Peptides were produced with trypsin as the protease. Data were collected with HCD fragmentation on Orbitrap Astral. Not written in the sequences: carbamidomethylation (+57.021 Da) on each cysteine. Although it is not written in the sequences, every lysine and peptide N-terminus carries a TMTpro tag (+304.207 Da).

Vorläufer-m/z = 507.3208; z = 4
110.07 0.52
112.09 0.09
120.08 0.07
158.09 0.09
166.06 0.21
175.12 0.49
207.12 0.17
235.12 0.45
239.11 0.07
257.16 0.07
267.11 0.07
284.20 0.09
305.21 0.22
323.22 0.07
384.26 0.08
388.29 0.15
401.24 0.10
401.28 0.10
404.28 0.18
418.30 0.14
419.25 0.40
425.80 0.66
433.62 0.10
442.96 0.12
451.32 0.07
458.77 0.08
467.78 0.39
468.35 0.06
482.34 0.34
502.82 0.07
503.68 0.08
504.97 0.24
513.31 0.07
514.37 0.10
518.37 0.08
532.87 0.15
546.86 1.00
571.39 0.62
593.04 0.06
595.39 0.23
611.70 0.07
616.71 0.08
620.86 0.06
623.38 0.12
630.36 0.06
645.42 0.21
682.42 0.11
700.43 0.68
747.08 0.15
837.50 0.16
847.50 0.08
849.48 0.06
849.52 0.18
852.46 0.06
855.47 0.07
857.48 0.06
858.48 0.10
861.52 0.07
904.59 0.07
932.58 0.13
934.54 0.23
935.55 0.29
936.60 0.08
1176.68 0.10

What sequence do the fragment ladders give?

The precursor appears at m/z 507.3208 with charge 4+; its neutral mass is 2025.254 Da.

y ladder, starting at 19.018 for water plus a proton, read from the C-terminus:
y1 175.12: +156.10 = R
y3 401.28: +226.16 = a mass that would fit L/I + L/I
y4 514.37: +113.09 = L/I
y5 571.39: +57.02 = G
y6 700.43: +129.04 = E
y7 837.50: +137.07 = H
y8 934.54: +97.04 = P
y10 1176.68: +242.14 = a gap, perhaps E + L/I
Mass difference, last y ion to MH+: 849.58 = a gap, perhaps K(+304.21) + L/I, after taking off the terminal +304.21

Result: (849.58 Da)(242.14 Da)PHEGL(226.16 Da)R, incomplete where a mass is shown. I and L are not distinguished.

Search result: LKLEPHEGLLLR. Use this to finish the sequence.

849.58: [TMTpro]-LK[TMTpro], 849.593 by calculation
242.14: LE, 242.127 by calculation
226.16: LL, 226.168 by calculation
Whole peptide: calculated 2025.260 Da, measured 2025.254.

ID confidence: 99%
Matched peaks: {"imm. H": 110.07, "imm. R-NH3": 112.09, "y1-NH3": 158.09, "y1": 175.12, "internal-PH-CO": 207.12, "internal-PH": 235.12, "internal-HE-CO": 239.11, "internal-HE": 267.11, "internal-GLL": 284.20, "cleaved tag": 305.21, "y3-NH3": 384.26, "y3": 401.28, "b1": 418.30, "y7++": 419.25, "b2++": 425.80, "b6+++": 442.96, "y8-H2O++": 458.77, "y8++": 467.78, "b3++": 482.34, "precursor-H2O++++": 502.82, "b8+++": 504.97, "y4": 514.37, "b4++": 546.86, "y5": 571.39, "b5++": 595.39, "y6-H2O": 682.42, "y6": 700.43, "y7": 837.50, "b10-NH3++": 861.52, "y8": 934.54, "y10": 1176.68}